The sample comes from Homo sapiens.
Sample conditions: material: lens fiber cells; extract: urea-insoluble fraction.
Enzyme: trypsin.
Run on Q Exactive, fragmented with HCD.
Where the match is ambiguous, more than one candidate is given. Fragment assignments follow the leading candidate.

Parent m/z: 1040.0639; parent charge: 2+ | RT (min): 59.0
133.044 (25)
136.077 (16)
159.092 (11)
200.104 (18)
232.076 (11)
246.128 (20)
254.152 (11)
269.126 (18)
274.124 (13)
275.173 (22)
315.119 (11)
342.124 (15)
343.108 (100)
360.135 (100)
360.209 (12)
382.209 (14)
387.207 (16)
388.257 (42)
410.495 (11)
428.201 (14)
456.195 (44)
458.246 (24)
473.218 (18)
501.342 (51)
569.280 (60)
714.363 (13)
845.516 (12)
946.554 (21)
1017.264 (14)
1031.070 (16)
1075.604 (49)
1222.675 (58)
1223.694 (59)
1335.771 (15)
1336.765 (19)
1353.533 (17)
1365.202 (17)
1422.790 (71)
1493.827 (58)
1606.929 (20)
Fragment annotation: y3 +GAK (275.173), y4 +L (388.257), y5 +L (501.342), y9 (845.516), y10 +T (946.554), y11 +E (1075.604), y12 +F (1222.675), y14 +SI (1422.790), y15 +A (1493.827), b2 +QA (200.104), b3 +C[Carbamidomethyl] (360.135), b4 +I (473.218), b3-H2O (342.124), b3-NH3 (343.108), b4-NH3 (456.195), b5-NH3 (569.280), precursor-H2O++ (1031.070), int AC[Carbamidomethyl] (232.076), int C[Carbamidomethyl]I-CO (246.128), int C[Carbamidomethyl]I (274.124), int C[Carbamidomethyl]IL (387.207), int AC[Carbamidomethyl]IL (458.246), imm C(cam) (133.044)
Putative peptide: QAC[Carbamidomethyl]ILASIFETTGSVLLGAK 99%
Modifications: carbamidomethylation on C3; Molecular formula: C92H155N23O29S; Monoisotopic mass: 2078.1082 Da; Matched intensity: 75%; Bond coverage: 12 of 19; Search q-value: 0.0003; Organism: Homo sapiens; Measured neutral mass: 2078.113 Da